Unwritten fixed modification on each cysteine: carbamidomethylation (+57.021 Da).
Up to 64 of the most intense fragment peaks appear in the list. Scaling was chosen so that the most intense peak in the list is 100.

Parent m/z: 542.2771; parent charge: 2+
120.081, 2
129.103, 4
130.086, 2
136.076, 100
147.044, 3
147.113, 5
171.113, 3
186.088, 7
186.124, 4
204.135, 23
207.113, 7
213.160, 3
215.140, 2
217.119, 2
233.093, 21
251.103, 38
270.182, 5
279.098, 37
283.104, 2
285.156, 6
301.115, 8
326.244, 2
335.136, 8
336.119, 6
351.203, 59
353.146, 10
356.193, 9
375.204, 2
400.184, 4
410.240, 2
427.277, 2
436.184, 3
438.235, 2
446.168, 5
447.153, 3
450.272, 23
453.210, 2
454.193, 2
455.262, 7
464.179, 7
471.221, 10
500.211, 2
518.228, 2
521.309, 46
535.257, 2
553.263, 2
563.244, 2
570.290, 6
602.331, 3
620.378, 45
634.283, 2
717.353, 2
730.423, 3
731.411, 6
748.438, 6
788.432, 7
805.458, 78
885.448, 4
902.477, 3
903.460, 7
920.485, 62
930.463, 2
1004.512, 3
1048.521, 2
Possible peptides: {"YDGQVAVFGK": "very strong, 99%"}
Monoisotopic mass: 1082.5397 Da | Error: -0.0 ppm | Intensity explained: 84% | Precursor neutral mass: 1082.540 Da | Order not shown by the fragments: none
Peaks accounted for:
147.113,y1
204.135,y2
351.203,y3
450.272,y4
521.309,y5
620.378,y6
748.438,y7
805.458,y8
920.485,y9
279.098,b2
336.119,b3
464.179,b4
563.244,b5
634.283,b6
129.103,y1-H2O
130.086,y1-NH3
186.124,y2-H2O
731.411,y7-NH3
788.432,y8-NH3
902.477,y9-H2O
903.460,y9-NH3
446.168,b4-H2O
447.153,b4-NH3
251.103,a2
436.184,a4
171.113,internal-VA
186.088,internal-GQ
270.182,internal-VAV
285.156,internal-GQV
301.115,internal-DGQ
356.193,internal-GQVA
375.204,internal-AVFG
400.184,internal-DGQV
120.081,immonium F
136.076,immonium Y

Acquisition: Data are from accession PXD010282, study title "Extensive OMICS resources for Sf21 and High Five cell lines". Species in the dataset: Spodoptera frugiperda and Trichoplusia ni. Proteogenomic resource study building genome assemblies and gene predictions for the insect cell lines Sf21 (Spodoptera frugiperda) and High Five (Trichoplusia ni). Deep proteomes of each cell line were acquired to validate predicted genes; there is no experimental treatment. Proteins were proteolysed with trypsin. Multiply charged fragments may be listed at their singly charged m/z, since the data were charge-deconvoluted.